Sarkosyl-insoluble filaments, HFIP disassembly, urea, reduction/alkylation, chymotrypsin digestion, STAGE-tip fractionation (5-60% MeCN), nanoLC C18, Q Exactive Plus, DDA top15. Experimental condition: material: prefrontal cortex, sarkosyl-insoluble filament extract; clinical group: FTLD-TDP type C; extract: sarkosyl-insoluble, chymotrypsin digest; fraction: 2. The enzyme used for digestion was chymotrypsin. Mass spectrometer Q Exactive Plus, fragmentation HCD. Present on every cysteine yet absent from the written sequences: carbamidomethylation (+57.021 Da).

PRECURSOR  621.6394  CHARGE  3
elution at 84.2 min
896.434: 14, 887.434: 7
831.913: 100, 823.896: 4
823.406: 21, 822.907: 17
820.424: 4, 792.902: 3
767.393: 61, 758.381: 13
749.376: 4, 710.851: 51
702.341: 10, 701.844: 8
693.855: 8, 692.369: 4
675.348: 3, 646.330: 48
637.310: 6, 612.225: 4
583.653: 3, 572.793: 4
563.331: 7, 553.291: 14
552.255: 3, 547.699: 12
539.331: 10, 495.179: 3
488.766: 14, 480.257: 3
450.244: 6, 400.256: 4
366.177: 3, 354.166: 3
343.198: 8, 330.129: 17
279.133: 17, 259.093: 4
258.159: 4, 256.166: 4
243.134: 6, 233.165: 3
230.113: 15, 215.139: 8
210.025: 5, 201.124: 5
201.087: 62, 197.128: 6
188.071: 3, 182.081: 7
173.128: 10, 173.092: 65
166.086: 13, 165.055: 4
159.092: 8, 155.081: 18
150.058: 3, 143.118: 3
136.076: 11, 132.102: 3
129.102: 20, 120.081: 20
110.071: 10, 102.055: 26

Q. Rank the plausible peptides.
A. AEELEWERQEIQRF
ID confidence: confident, 99%

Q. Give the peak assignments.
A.
* 102.055 = imm(E)
* 120.081 = imm(F)
* 159.092 = imm(W)
* 166.086 = y1
* 173.092 = a2
* 201.087 = b2
* 215.139 = EL-CO internal
* 243.134 = EL internal
* 259.093 = EE internal
* 330.129 = b3
* 450.244 = y3
* 480.257 = y7-NH3^2+
* 488.766 = y7^2+
* 553.291 = y8^2+
* 563.331 = y4
* 646.330 = y9^2+
* 675.348 = y5-NH3
* 692.369 = y5
* 701.844 = y10-H2O^2+
* 702.341 = y10-NH3^2+
* 710.851 = y10^2+
* 758.381 = y11-H2O^2+
* 767.393 = y11^2+
* 820.424 = y6
* 822.907 = y12-H2O^2+
* 823.406 = y12-NH3^2+
* 831.913 = y12^2+
* 887.434 = y13-H2O^2+
* 896.434 = y13^2+